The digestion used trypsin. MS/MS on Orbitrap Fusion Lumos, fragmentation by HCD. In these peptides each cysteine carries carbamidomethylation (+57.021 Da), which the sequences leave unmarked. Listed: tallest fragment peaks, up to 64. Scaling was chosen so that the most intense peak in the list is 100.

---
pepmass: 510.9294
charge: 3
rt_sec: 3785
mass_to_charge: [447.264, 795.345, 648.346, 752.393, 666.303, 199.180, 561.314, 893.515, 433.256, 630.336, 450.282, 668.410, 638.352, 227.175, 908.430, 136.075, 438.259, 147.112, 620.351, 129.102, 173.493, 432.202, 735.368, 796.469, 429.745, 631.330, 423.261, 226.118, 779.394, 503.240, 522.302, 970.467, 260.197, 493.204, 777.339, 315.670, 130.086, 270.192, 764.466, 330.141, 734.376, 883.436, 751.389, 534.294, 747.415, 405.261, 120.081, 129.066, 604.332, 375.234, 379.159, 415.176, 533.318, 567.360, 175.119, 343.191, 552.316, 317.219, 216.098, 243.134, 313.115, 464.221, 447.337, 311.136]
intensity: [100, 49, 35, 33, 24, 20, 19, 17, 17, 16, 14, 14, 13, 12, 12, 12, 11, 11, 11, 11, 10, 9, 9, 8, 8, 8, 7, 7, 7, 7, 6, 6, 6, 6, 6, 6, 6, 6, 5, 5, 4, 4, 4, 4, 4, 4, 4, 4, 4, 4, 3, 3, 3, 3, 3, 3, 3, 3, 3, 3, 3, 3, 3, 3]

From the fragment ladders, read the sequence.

For the precursor at m/z 510.9294 in charge state 3+, the neutral mass is 1529.766 Da.

y ions, from the C-terminus, starting at water plus a proton (19.018):
y1 147.112: +128.094 = K
y2 260.197: +113.085 = L/I
y3 423.261: +163.064 = Y
y5 638.352: +215.091 = perhaps N + T, or Q + S (order unknown)
y6 752.393: +114.041 = N
y7 883.436: +131.043 = M
y8 970.467: +87.031 = S
Delta (MH+ - last y): 560.31 = residues left unassigned

b ions read from the N-terminal end; the starting point is a proton (1.007):
b2 270.192: +269.185 = perhaps L/I + R (order unknown)
b3 433.256: +163.064 = Y
b4 561.314: +128.058 = Q
b5 648.346: +87.032 = S
b6 779.394: +131.048 = M

Result: <gap 269.185>YQSMN<gap 215.091>YLK, incomplete where a mass is shown. L = Leu or Ile.

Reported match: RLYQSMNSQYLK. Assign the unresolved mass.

269.185 = RL (calculated 269.185)
215.091 = SQ (calculated 215.091)
Calculated mass 1529.766 Da; observed 1529.766 Da.

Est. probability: 99%
Peak labels: y1-18 129.102, y1-17 130.086, immonium Y 136.075, y1 147.112, y2 260.197, b2 270.192, b5-18^2 315.670, int. NSQ 330.141, int. YQS 379.159, a3 405.261, y3 423.261, b3 433.256, int. NSQY 493.204, a4 533.318, y4-17 534.294, b4 561.314, a5 620.351, b5-18 630.336, y5 638.352, b5 648.346, y6-18 734.376, y6-17 735.368, a6 751.389, y6 752.393, b6 779.394, y7 883.436, y8 970.467
Likely also present: ILEYAPCR (2+), giving y1 175.119, b2 227.175, y3 432.202, y4 503.240, y5 666.303, y6 795.345, y7 908.430